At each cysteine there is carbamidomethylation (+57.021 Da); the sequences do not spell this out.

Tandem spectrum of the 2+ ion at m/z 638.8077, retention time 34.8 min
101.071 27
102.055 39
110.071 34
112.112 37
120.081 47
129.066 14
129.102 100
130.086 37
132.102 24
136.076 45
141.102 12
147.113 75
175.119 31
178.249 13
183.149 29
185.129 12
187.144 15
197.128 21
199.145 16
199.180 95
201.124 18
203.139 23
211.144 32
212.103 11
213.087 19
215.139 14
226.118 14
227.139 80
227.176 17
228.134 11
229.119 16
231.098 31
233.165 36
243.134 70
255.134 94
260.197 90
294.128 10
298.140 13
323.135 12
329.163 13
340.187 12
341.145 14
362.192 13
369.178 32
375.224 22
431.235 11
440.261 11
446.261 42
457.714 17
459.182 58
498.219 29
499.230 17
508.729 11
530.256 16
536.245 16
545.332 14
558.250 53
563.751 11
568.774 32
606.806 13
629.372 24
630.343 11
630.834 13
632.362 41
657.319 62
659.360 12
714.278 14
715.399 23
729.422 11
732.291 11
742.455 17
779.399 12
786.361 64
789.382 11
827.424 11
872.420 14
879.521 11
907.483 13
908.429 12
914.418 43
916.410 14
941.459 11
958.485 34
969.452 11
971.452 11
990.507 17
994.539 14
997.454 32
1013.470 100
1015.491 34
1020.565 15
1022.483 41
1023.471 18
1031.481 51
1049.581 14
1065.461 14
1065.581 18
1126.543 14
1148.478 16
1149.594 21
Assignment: (+26.02)-LDNEM(+15.99)SVADLK - fairly high, 90%
Theoretical neutral mass: 1275.6017 Da
Precursor mass error: -0.6 ppm
Matched intensity: 32%
Bonds covered: 9 of 10
Observed mass: 1275.601 Da
Annotation:
mz,ion
147.113,y(1) +K
260.197,y(2) +L
375.224,y(3) +D
446.261,y(4) +A
545.332,y(5) +V
632.362,y(6) +S
779.399,y(7) +M(+15.99)
1022.483,y(9) +NE
255.134,b(2) +(+26.02)-LD
369.178,b(3) +N
498.219,b(4) +E
732.291,b(6) +M(+15.99)S
129.102,y(1)-H2O
130.086,y(1)-NH3
715.399,y(7)-CH4SO
958.485,y(9)-CH4SO
714.278,b(6)-H2O
112.112,a(1)
227.139,a(2)
606.806,precursor-CH4SO(2+)
102.055,E immonium

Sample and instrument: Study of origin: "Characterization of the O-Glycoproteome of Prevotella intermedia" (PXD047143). Origin (species): Prevotella intermedia ATCC 25611 = DSM 20706. Experimental condition: strain: ATCC 25611. Proteolysis was carried out with trypsin. Acquired on Orbitrap Fusion Lumos.